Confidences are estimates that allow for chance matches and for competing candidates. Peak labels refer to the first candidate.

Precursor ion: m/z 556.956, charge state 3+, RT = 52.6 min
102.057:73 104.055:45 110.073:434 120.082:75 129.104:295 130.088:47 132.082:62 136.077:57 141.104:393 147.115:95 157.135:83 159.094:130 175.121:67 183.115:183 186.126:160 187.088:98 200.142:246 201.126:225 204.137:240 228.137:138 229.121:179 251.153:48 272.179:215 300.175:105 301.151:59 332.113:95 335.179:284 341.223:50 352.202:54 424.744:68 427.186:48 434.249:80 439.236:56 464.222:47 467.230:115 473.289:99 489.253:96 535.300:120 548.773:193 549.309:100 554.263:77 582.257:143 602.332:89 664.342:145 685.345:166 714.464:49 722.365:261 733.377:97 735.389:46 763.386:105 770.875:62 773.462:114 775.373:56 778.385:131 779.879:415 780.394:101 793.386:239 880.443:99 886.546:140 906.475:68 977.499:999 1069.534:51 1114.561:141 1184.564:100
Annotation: y1 +K (147.12), y2 +G (204.14), y3 +M (335.18), y4 +V (434.25), y5 +T (535.30), y6 +E (664.34), y7 +E (793.39), y8 +I (906.48), y9 +Y (1069.53), y10 +D (1184.56), y12^2 +GK (685.35), y13^2 +W (778.39), b2 +LW (300.18), b6 (763.39), y1-H2O (129.10), y1-NH3 (130.09), y2-H2O (186.13), y7-H2O (775.37), a2 (272.18), a6 (735.39), int. GKDY (464.22), imm E (102.06), imm M (104.06), imm Y (136.08), imm W (159.09)
Putative peptide: LWGKDYIEETVMGK (confidence 99%)
Cleavages seen: 12 of 13 | Observed mass: 1667.846 Da

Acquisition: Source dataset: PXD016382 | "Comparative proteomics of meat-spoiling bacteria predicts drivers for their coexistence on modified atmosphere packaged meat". Proteolysis: trypsin. Tandem mass spectra were obtained on Q Exactive HF-X by means of HCD fragmentation.